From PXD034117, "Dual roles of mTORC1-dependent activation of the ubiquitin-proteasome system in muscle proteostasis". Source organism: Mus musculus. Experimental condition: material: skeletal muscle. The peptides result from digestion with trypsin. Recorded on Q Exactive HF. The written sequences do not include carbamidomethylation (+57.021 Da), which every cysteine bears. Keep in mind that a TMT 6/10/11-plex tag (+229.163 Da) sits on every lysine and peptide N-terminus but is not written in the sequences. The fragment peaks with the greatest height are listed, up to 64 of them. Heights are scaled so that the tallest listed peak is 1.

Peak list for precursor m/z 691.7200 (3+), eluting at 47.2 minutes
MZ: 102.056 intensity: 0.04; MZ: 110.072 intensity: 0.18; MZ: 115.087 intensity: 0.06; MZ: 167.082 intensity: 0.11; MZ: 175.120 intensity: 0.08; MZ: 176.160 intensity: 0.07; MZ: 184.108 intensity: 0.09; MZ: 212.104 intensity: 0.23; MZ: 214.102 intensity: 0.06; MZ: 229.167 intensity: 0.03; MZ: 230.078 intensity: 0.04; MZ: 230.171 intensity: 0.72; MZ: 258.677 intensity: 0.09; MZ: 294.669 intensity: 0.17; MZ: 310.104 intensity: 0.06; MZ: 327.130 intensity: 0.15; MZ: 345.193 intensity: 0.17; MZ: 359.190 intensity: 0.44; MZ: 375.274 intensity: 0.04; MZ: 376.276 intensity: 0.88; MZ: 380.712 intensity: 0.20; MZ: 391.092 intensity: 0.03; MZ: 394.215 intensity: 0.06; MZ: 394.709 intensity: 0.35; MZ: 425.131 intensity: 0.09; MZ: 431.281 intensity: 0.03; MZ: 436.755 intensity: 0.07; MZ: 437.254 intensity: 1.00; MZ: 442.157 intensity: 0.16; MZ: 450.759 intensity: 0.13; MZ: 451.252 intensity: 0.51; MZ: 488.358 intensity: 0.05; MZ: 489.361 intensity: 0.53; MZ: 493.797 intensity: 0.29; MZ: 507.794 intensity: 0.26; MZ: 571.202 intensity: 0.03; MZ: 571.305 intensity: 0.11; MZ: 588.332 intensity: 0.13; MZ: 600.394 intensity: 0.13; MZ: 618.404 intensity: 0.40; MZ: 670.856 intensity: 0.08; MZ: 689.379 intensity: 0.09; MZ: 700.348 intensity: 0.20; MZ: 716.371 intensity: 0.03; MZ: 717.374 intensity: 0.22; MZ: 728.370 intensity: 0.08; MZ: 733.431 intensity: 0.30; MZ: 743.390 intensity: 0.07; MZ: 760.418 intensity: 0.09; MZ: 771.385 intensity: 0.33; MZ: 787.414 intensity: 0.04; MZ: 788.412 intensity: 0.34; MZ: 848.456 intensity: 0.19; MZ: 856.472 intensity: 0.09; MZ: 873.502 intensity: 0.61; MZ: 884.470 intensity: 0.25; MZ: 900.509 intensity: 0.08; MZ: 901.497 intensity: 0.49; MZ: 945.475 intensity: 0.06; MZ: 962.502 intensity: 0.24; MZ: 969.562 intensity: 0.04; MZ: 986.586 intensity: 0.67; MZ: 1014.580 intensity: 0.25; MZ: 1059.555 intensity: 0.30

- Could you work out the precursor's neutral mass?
  A neutral mass of 2072.138 Da follows from (m/z − 1.00728) × 3.

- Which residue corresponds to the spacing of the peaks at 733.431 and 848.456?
  Gap: 115.025 | Match: aspartate (D) | Residue mass: 115.027

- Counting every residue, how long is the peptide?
  14 amino acid residues.

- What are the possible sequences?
  SRDEALLPNDDELK
Match confidence: 0.90
Runners-up: none close

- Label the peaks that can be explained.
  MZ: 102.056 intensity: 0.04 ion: imm E; MZ: 110.072 intensity: 0.18 ion: ?; MZ: 115.087 intensity: 0.06 ion: ?; MZ: 167.082 intensity: 0.11 ion: ?; MZ: 175.120 intensity: 0.08 ion: ?; MZ: 176.160 intensity: 0.07 ion: ?; MZ: 184.108 intensity: 0.09 ion: int PN-CO; MZ: 212.104 intensity: 0.23 ion: int PN; MZ: 214.102 intensity: 0.06 ion: ?; MZ: 229.167 intensity: 0.03 ion: ?; MZ: 230.078 intensity: 0.04 ion: int ND; MZ: 230.171 intensity: 0.72 ion: tag ion; MZ: 258.677 intensity: 0.09 ion: ?; MZ: 294.669 intensity: 0.17 ion: b3^2; MZ: 310.104 intensity: 0.06 ion: ?; MZ: 327.130 intensity: 0.15 ion: int PND; MZ: 345.193 intensity: 0.17 ion: ?; MZ: 359.190 intensity: 0.44 ion: b4^2; MZ: 375.274 intensity: 0.04 ion: ?; MZ: 376.276 intensity: 0.88 ion: y1; MZ: 380.712 intensity: 0.20 ion: ?; MZ: 391.092 intensity: 0.03 ion: ?; MZ: 394.215 intensity: 0.06 ion: ?; MZ: 394.709 intensity: 0.35 ion: b5^2; MZ: 425.131 intensity: 0.09 ion: ?; MZ: 431.281 intensity: 0.03 ion: ?; MZ: 436.755 intensity: 0.07 ion: ?; MZ: 437.254 intensity: 1.00 ion: ?; MZ: 442.157 intensity: 0.16 ion: int PNDD; MZ: 450.759 intensity: 0.13 ion: ?; MZ: 451.252 intensity: 0.51 ion: b6^2; MZ: 488.358 intensity: 0.05 ion: ?; MZ: 489.361 intensity: 0.53 ion: y2; MZ: 493.797 intensity: 0.29 ion: ?; MZ: 507.794 intensity: 0.26 ion: b7^2; MZ: 571.202 intensity: 0.03 ion: int PNDDE; MZ: 571.305 intensity: 0.11 ion: b3-NH3; MZ: 588.332 intensity: 0.13 ion: b3; MZ: 600.394 intensity: 0.13 ion: y3-H2O; MZ: 618.404 intensity: 0.40 ion: y3; MZ: 670.856 intensity: 0.08 ion: b10^2; MZ: 689.379 intensity: 0.09 ion: a4; MZ: 700.348 intensity: 0.20 ion: b4-NH3; MZ: 716.371 intensity: 0.03 ion: ?; MZ: 717.374 intensity: 0.22 ion: b4; MZ: 728.370 intensity: 0.08 ion: b11^2; MZ: 733.431 intensity: 0.30 ion: y4; MZ: 743.390 intensity: 0.07 ion: ?; MZ: 760.418 intensity: 0.09 ion: a5; MZ: 771.385 intensity: 0.33 ion: b5-NH3; MZ: 787.414 intensity: 0.04 ion: ?; MZ: 788.412 intensity: 0.34 ion: b5; MZ: 848.456 intensity: 0.19 ion: y5; MZ: 856.472 intensity: 0.09 ion: ?; MZ: 873.502 intensity: 0.61 ion: a6; MZ: 884.470 intensity: 0.25 ion: b6-NH3; MZ: 900.509 intensity: 0.08 ion: ?; MZ: 901.497 intensity: 0.49 ion: b6; MZ: 945.475 intensity: 0.06 ion: y6-NH3; MZ: 962.502 intensity: 0.24 ion: y6; MZ: 969.562 intensity: 0.04 ion: ?; MZ: 986.586 intensity: 0.67 ion: a7; MZ: 1014.580 intensity: 0.25 ion: b7; MZ: 1059.555 intensity: 0.30 ion: y7

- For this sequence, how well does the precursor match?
  Taking 691.7125 as the calculated m/z, the error equals +10.9 ppm.